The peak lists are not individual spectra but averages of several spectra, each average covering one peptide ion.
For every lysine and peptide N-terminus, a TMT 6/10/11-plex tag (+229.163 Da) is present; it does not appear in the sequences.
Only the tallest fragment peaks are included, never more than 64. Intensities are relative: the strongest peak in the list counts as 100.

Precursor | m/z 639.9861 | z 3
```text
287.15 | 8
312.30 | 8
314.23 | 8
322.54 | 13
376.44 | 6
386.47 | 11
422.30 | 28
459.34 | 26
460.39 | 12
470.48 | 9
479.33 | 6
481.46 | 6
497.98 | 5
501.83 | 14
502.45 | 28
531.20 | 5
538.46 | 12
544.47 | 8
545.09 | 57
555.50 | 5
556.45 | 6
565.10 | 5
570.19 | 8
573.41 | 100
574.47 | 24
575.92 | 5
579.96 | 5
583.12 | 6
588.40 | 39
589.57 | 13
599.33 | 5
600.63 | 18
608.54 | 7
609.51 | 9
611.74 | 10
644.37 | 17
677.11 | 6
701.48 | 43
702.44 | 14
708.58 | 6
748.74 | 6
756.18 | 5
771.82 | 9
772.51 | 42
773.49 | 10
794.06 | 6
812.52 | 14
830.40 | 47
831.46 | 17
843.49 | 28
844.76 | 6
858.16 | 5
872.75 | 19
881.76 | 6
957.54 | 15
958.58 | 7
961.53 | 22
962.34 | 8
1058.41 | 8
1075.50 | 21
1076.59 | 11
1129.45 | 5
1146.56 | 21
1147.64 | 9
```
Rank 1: SANAAQANMELEFHR (secure)
Modified residues: only the fixed ones; Formula: C78[13C]4H129N24[15N]O26S; Theoretical neutral mass: 1916.9366 Da; Cleavages seen: 12 of 14
Ions assigned:
| m/z | ion |
|---|---|
| 312.30 | y2+ |
| 459.34 | y3+ |
| 588.40 | y4+ |
| 701.48 | y5+ |
| 830.40 | y6+ |
| 961.53 | y7+ |
| 481.46 | y7++ |
| 1075.50 | y8+ |
| 538.46 | y8++ |
| 1146.56 | y9+ |
| 502.45 | b3+ |
| 573.41 | b4+ |
| 644.37 | b5+ |
| 772.51 | b6+ |
| 843.49 | b7+ |
| 422.30 | b7++ |
| 957.54 | b8+ |
| 479.33 | b8++ |
| 545.09 | b9++ |
| 609.51 | b10++ |
| 872.75 | b14++ |
| 812.52 | y6-H2O+ |
| 470.48 | b8-H2O++ |
| 574.47 | b4+ isotope |
| 589.57 | y4+ isotope |
| 702.44 | y5+ isotope |
| 773.49 | b6+ isotope |
| 831.46 | y6+ isotope |
| 958.58 | b8+ isotope |
| 962.34 | y7+ isotope |
| 1076.59 | y8+ isotope |
| 1147.64 | y9+ isotope |

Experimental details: The analysed material came from Zea mays. For these spectra the fragmentation method was CID. MS2 resolution: low (0.5 m/z tolerance).